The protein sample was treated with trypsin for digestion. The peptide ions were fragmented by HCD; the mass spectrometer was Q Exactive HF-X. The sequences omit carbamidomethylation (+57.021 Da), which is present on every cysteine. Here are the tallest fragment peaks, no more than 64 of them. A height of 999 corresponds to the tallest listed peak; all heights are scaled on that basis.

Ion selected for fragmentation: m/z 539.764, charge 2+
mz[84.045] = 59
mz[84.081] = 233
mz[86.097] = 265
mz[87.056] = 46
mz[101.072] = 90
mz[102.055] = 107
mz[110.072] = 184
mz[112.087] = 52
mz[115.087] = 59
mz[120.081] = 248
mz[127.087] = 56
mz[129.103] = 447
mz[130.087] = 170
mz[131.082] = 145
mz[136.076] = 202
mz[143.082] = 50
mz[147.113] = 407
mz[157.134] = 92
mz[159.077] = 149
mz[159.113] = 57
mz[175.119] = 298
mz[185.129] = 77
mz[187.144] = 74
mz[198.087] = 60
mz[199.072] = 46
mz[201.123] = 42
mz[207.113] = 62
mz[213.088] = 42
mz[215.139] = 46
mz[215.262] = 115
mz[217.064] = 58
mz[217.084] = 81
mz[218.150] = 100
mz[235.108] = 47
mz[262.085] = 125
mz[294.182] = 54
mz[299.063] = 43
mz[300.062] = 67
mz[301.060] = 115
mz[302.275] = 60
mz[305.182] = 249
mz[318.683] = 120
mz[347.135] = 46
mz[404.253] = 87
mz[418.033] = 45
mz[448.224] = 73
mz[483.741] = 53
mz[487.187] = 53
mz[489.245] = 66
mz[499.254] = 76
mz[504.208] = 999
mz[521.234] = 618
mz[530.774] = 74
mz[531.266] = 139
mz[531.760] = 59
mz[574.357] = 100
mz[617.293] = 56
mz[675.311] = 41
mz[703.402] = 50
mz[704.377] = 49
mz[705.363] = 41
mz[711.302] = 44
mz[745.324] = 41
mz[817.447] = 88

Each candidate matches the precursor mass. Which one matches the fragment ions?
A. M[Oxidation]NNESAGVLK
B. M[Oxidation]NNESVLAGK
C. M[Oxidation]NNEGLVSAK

Answer C: M[Oxidation]NNEGLVSAK. Number of matched b and y ions: 5 for A, 5 for B and 8 for C.

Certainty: confident
Explained peaks:
* 84.045 = imm(E-H2O)
* 84.081 = imm(K-NH3)
* 86.097 = imm(L/I)
* 87.056 = imm(N)
* 102.055 = imm(E)
* 129.103 = y1-H2O
* 130.087 = y1-NH3
* 147.113 = y1
* 198.087 = b2-CH4SO
* 201.123 = y2-NH3
* 218.150 = y2
* 262.085 = b2
* 305.182 = y3
* 404.253 = y4
* 574.357 = y6
* 703.402 = y7
* 817.447 = y8